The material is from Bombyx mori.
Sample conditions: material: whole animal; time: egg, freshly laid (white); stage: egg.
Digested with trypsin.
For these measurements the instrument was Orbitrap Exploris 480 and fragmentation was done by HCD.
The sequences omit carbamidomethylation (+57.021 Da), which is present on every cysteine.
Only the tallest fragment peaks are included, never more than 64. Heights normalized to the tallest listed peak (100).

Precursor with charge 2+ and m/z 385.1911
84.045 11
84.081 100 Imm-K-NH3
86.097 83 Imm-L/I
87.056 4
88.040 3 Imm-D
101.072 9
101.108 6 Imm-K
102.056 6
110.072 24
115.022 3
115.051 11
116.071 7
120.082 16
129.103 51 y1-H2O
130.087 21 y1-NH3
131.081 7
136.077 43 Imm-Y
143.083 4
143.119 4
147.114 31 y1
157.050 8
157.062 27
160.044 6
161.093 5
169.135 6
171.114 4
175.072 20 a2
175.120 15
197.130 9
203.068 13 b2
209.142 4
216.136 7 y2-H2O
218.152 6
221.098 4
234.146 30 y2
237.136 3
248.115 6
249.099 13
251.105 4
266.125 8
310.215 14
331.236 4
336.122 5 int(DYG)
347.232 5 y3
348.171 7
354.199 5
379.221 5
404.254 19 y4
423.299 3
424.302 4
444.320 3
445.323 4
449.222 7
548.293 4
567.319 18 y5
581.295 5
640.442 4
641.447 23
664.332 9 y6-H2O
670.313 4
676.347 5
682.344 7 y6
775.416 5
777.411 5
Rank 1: SDYGLSK (99%)
Elemental formula: C33H52N8O13; Share of listed intensity explained: 58%; Cleavages seen: 6 of 6; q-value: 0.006; Precursor neutral mass: 768.368 Da; Order not shown by the fragments: none